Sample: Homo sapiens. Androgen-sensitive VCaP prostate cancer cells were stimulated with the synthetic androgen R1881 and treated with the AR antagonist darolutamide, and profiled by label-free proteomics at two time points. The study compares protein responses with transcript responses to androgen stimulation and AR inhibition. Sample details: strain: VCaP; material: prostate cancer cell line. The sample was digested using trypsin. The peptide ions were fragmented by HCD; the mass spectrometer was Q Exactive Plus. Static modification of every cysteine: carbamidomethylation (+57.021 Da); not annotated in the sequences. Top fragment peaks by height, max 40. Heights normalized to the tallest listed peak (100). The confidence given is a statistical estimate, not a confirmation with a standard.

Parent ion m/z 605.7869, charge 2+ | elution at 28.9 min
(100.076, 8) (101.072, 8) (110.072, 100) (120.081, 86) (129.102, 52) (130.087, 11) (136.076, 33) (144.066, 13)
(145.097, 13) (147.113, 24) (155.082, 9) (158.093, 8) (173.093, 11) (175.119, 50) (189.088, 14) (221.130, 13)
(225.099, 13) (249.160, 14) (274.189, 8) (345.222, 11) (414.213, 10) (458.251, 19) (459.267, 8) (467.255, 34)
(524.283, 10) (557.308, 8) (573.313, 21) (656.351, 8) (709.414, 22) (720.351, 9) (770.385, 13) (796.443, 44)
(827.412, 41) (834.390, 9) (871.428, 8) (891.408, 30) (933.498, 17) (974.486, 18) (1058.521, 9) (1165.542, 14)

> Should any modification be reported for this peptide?
Yes, modified as follows: oxidation on M6.

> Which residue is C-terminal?
It is arginine (R).

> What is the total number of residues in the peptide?
Peptide length = 11 residues.

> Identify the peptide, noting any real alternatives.
ATFGNM[+15.9949]NNAVR
Match probability: 99%

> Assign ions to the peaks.
| m/z | ion |
|---|---|
| 120.081 | Imm-F |
| 145.097 | a2 |
| 155.082 | b2-H2O |
| 158.093 | y1-NH3 |
| 173.093 | b2 |
| 175.119 | y1 |
| 274.189 | y2 |
| 345.222 | y3 |
| 459.267 | y4 |
| 573.313 | y5 |
| 656.351 | y6-CH4SO |
| 720.351 | y6 |
| 827.412 | y8-CH4SO |
| 834.390 | y7 |
| 891.408 | y8 |
| 974.486 | y9-CH4SO |

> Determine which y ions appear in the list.
y1, y2, y3, y4, y5, y6, y7 and y8.

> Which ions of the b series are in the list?
b2.

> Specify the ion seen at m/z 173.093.
m/z 173.093, ion b2, the first 2 residues (AT), charge 1+.